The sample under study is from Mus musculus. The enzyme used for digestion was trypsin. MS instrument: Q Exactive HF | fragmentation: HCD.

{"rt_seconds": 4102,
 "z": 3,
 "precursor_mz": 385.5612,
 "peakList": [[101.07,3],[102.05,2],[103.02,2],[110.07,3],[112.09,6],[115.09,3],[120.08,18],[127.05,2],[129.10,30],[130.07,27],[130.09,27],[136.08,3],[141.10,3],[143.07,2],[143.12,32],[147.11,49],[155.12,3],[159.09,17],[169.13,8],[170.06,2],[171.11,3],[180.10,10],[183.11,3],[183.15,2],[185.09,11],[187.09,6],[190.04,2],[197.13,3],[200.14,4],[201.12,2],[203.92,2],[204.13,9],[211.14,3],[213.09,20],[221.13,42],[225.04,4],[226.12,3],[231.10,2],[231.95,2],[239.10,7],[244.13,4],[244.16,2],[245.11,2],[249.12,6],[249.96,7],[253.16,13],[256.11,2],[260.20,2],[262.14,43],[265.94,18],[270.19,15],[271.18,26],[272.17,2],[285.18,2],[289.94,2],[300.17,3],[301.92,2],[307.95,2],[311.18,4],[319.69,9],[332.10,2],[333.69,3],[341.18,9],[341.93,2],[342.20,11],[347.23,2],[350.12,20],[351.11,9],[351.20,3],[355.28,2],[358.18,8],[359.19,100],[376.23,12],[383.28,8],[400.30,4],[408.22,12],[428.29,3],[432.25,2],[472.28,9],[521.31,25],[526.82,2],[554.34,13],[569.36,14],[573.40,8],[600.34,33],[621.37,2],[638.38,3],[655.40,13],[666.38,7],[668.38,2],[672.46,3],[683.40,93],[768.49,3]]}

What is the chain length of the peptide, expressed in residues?
The peptide is 9 residues long.

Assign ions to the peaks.
147.11 y1 +K; 262.14 y2 +D; 359.19 y3 +P; 180.10 y3++; 472.28 y4 +I; 270.19 b2 +LR; 383.28 b3 +L; 285.18 b4++ +W; 683.40 b5 +N; 342.20 b5++; 129.10 y1-H2O; 130.09 y1-NH3; 244.13 y2-H2O; 245.11 y2-NH3; 341.18 y3-H2O; 253.16 b2-NH3; 666.38 b5-NH3; 333.69 b5-NH3++; 355.28 a3; 655.40 a5; 183.15 IP-CO internal; 185.09 PD-CO internal; 211.14 IP internal; 213.09 PD internal; 272.17 LW-CO internal; 300.17 LW internal; 112.09 imm R-NH3; 159.09 imm W

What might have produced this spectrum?
- LRLWNIPDK - secure, 99%

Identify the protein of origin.
WD repeat-containing protein 44 (Wdr44, Q6NVE8), residues 674 to 682.

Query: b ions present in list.
b2, b3, b4 and b5.